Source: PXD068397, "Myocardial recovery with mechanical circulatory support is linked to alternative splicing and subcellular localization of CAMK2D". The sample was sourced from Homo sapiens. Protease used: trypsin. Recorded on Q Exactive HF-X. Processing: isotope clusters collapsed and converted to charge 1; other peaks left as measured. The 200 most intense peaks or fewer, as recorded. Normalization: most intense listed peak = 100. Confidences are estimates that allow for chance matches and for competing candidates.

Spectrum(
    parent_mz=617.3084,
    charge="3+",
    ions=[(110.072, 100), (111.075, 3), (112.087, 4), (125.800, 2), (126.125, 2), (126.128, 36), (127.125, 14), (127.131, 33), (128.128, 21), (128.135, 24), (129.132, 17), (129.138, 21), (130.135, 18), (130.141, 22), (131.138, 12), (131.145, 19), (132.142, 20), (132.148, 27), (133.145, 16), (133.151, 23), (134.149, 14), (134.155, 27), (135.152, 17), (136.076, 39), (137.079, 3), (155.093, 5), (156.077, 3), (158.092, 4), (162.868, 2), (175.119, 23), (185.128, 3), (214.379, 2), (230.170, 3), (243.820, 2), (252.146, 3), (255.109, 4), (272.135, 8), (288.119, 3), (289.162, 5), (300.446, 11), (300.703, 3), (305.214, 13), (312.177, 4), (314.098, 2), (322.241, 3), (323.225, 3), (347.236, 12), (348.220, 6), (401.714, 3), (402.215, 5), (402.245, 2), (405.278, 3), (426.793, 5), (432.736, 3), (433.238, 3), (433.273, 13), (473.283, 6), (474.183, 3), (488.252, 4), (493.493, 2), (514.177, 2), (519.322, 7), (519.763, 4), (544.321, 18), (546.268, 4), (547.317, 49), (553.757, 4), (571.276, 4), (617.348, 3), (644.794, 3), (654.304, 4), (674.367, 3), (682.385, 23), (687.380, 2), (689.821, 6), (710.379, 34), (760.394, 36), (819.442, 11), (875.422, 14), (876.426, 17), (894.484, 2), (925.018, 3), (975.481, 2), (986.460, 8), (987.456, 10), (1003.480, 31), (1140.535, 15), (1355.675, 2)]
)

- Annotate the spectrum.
  110.072 Imm-H; 111.075 Imm-H isotope; 112.087 Imm-R-NH3; 126.125 tag reporter; 126.128 tag reporter; 127.125 tag reporter; 127.131 tag reporter; 128.128 tag reporter; 128.135 tag reporter; 129.132 tag reporter; 129.138 tag reporter; 130.135 tag reporter; 130.141 tag reporter; 131.138 tag reporter; 131.145 tag reporter; 132.142 tag reporter; 132.148 tag reporter; 133.145 tag reporter; 133.151 tag reporter; 134.149 tag reporter; 134.155 tag reporter; 135.152 tag reporter; 136.076 Imm-Y; 137.079 Imm-Y isotope; 158.092 y1-NH3; 175.119 y1; 185.128 int(AI); 272.135 y2-NH3; 288.119 int(SEA); 289.162 y2; 305.214 intact tag; 402.245 y3; 405.278 a1; 433.273 b1; 473.283 y4; 488.252 b5(2+); 519.322 a2; 544.321 y5; 547.317 b2; 644.794 b8-H2O(2+); 682.385 a3; 710.379 b3; 760.394 y7; 875.422 y8; 986.460 y9-NH3; 1003.480 y9; 1140.535 y10

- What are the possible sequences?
  - [+304.2071]-QNYHQDSEAAINR: very high, 99%

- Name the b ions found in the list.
  b1, b2, b3 and b5.

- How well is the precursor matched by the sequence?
  The calculated value is m/z 617.3086, and the resulting error is -0.3 ppm.

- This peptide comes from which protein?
  Ferritin heavy chain (FTH1, P02794), residues 11 to 23.